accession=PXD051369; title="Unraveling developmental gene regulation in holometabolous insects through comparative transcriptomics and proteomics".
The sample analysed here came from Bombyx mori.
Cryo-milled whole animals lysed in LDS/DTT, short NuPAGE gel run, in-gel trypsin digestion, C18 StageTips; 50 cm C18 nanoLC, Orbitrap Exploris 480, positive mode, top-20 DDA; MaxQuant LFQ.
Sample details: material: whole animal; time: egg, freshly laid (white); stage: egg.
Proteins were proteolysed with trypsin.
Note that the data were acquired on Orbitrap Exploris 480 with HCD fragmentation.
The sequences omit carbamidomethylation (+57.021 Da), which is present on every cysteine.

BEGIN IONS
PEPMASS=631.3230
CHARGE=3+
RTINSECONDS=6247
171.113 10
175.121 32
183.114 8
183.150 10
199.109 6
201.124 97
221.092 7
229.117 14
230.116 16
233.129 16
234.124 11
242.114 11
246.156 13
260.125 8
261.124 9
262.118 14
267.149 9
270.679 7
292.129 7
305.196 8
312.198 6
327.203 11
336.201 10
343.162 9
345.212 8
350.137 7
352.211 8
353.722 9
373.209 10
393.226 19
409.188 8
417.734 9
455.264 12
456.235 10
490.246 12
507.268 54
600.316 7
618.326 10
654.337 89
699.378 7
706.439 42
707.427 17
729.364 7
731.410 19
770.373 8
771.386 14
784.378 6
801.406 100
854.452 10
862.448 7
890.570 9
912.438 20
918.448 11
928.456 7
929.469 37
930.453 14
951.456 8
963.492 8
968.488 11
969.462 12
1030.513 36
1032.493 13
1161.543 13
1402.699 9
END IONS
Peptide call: YPTKQIMTQFFNFAR, very high, 99%
Modifications: none
Molecular formula: C89H130N22O22S
Cleavages seen: 12 of 14
Neutral mass: 1890.947 Da
Annotated peaks:
y6 801.406
y5 654.337
y4 507.268
y7 929.469
y8 1030.513
y1 175.121
y7-NH3 912.438
y3 393.226
b6 731.410
a2 233.129
int(TQ) 230.116
int(FN) 262.118
y2 246.156
y9 1161.543
int(PTKQ) 455.264
y4-NH3 490.246
int(PTK) 327.203
int(FN-CO) 234.124
int(PT-CO) 171.113
b5 618.326
y11 1402.699
b2 261.124
b8 963.492
int(FFN) 409.188
b5-H2O 600.316
b7 862.448
int(PT) 199.109
y6-NH3 784.378